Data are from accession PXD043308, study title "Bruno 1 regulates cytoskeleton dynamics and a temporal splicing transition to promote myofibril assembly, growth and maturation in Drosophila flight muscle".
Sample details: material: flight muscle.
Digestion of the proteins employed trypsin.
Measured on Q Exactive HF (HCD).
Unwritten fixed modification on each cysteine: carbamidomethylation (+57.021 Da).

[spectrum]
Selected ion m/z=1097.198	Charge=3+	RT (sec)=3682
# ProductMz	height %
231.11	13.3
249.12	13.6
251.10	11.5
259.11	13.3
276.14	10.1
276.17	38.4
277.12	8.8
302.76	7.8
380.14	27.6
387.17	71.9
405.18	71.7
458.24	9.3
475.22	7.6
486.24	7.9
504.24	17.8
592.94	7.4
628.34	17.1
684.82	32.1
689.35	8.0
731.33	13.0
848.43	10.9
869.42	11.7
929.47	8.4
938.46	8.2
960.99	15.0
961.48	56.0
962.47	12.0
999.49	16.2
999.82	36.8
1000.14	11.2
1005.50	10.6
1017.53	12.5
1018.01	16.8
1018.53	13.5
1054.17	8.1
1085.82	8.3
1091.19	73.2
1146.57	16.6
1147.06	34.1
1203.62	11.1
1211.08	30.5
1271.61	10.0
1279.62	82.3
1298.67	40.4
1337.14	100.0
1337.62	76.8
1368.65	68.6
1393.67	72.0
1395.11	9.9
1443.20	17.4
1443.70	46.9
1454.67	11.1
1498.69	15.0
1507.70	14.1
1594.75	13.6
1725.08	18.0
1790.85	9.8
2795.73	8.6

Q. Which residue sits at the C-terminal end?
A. R, that is, arginine.

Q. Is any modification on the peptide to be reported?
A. None.

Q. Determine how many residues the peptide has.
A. It contains 27 residues.

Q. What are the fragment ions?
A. {"276.17": "y2+", "731.33": "y5+", "1271.61": "y10+", "1368.65": "y11+", "684.82": "y11++", "1594.75": "y13+", "960.99": "y16++", "1017.53": "y17++", "1146.57": "y19++", "1211.08": "y20++", "1279.62": "y21++", "1337.14": "y22++", "1393.67": "y23++", "277.12": "b2+", "405.18": "b3+", "504.24": "b4+", "869.42": "b7+", "848.43": "b14++", "961.48": "b16++", "1443.20": "b24++", "1507.70": "b25++", "259.11": "b2-H2O+", "387.17": "b3-H2O+", "486.24": "b4-H2O+", "1498.69": "b25-H2O++", "249.12": "a2+", "1091.19": "prec-H2O+++", "276.14": "internal FQ", "1443.70": "b24++ 13C"}

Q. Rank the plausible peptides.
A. EFQVLDHEEELGIRPEPPQSVEYYETR (0.99)

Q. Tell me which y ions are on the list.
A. y2, y5, y10, y11, y13, y16, y17, y19, y20, y21, y22 and y23.